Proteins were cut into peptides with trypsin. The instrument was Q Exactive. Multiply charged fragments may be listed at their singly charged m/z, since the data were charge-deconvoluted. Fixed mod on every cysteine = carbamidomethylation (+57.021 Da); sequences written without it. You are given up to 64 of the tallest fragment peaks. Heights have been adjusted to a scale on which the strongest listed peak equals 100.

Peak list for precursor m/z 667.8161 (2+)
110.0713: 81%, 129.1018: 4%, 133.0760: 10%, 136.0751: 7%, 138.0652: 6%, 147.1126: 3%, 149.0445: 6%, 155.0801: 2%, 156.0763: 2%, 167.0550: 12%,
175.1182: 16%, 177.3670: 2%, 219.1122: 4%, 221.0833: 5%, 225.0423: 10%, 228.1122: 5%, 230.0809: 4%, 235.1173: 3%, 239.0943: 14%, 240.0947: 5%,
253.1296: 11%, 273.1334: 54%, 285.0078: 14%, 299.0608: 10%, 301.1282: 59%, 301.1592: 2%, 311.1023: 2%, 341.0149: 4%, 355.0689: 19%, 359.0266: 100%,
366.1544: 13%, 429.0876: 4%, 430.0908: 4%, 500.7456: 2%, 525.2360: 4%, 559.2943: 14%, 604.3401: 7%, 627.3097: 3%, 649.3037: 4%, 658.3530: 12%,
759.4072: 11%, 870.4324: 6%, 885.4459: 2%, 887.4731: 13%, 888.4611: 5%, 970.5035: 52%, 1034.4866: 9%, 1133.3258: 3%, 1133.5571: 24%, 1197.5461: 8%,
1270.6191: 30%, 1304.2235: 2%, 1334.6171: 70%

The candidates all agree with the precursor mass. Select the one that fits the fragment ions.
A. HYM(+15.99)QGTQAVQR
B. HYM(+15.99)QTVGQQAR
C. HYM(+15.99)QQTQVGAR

Candidate B, HYM(+15.99)QTVGQQAR. Matched b and y ions per candidate: 6 for A, 8 for B and 6 for C.

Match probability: 99%
Identified fragments: y1 = 175.1182; y5 = 559.2943; y6 = 658.3530; y7 = 759.4072; y8 = 887.4731; y9 = 1034.4866; y10 = 1197.5461; b2 = 301.1282; y8-NH3 = 870.4324; y9-CH4SO = 970.5035; y10-CH4SO = 1133.5571; a2 = 273.1334; parent = 1334.6171; imm(H) = 110.0713; imm(Y) = 136.0751